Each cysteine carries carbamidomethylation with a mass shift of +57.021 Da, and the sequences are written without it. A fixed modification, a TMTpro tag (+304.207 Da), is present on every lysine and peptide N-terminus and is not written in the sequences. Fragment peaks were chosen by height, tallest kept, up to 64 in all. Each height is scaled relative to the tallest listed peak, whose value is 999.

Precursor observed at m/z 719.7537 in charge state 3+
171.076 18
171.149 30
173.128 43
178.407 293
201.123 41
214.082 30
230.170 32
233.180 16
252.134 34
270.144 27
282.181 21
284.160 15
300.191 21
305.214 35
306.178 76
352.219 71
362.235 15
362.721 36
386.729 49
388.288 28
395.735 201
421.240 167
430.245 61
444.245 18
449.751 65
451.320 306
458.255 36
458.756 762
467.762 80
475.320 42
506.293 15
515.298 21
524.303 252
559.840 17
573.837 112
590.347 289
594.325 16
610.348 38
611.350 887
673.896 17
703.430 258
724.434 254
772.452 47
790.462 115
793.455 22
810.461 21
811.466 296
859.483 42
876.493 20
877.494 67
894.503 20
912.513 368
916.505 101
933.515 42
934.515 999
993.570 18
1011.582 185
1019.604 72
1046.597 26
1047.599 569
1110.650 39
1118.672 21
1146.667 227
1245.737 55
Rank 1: GLDLSSGLVVTSLCK
Certainty: 0.99
Modified residues: only the fixed ones | Error: +1.0 ppm | Cleavages seen: 14 of 14 | From protein: ADP-ribosylation factor-like protein 2-binding protein (ARL2BP, Q9Y2Y0) | Neutral mass: 2156.239 Da
Fragment matches:
171.076 18 none
171.149 30 none
173.128 43 internal-LS-28
178.407 293 none
201.123 41 internal-LS
214.082 30 none
230.170 32 none
233.180 16 none
252.134 34 none
270.144 27 none
282.181 21 internal-VVT-18
284.160 15 none
300.191 21 internal-VVT
305.214 35 tag ion
306.178 76 y2^2+
352.219 71 none
362.235 15 b1
362.721 36 y3^2+
386.729 49 none
388.288 28 none
395.735 201 none
421.240 167 none
430.245 61 none
444.245 18 none
449.751 65 none
451.320 306 y1
458.255 36 none
458.756 762 none
467.762 80 none
475.320 42 b2
506.293 15 y6^2+
515.298 21 none
524.303 252 none
559.840 17 none
573.837 112 none
590.347 289 b3
594.325 16 y2-17
610.348 38 none
611.350 887 y2
673.896 17 none
703.430 258 b4
724.434 254 y3
772.452 47 b5-18
790.462 115 b5
793.455 22 y4-18
810.461 21 none
811.466 296 y4
859.483 42 b6-18
876.493 20 none
877.494 67 b6
894.503 20 y5-18
912.513 368 y5
916.505 101 b7-18
933.515 42 none
934.515 999 b7
993.570 18 y6-18
1011.582 185 y6
1019.604 72 a8
1046.597 26 none
1047.599 569 b8
1110.650 39 y7
1118.672 21 a9
1146.667 227 b9
1245.737 55 b10

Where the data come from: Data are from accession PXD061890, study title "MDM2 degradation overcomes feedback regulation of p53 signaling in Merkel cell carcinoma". The biological source of the sample is Homo sapiens. enzyme=trypsin. The peptide ions were fragmented by HCD; the mass spectrometer was Orbitrap Fusion Lumos.